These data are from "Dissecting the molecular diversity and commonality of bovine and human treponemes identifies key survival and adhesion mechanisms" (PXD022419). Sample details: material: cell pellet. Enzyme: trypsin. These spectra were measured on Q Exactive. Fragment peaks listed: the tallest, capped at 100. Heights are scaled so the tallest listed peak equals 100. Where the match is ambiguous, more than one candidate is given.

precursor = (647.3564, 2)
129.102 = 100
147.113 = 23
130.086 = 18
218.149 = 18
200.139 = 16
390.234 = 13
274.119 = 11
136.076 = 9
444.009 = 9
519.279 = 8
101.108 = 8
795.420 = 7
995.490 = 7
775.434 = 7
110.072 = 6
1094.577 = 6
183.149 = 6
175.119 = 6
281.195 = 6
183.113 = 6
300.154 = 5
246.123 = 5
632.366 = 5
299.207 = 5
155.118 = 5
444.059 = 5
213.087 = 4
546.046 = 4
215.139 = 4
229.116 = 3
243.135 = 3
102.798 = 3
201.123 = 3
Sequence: KAVEAYIETAAK, probability 0.99
Calculated monoisotopic mass: 1292.6976 Da
Precursor error: +0.5 ppm
Explained intensity: 79%
Backbone bonds with an ion: 8 of 11
Protein match: Leucine--tRNA ligase (leuS, A0AAE6M7K1)
Neutral mass: 1292.698 Da
Residues whose order the peaks leave open: K1-A2, E4-A5, T9-A10
Annotation:
101.108 → a1
129.102 → y1-H2O
130.086 → y1-NH3
136.076 → imm(Y)
147.113 → y1
183.113 → b2-NH3
200.139 → b2
201.123 → y2-NH3
215.139 → IE-CO internal
218.149 → y2
229.116 → VE internal
243.135 → IE internal
281.195 → b3-H2O
299.207 → b3
300.154 → AVE internal
390.234 → y4
519.279 → y5
632.366 → y6
775.434 → b7
795.420 → y7
1094.577 → y10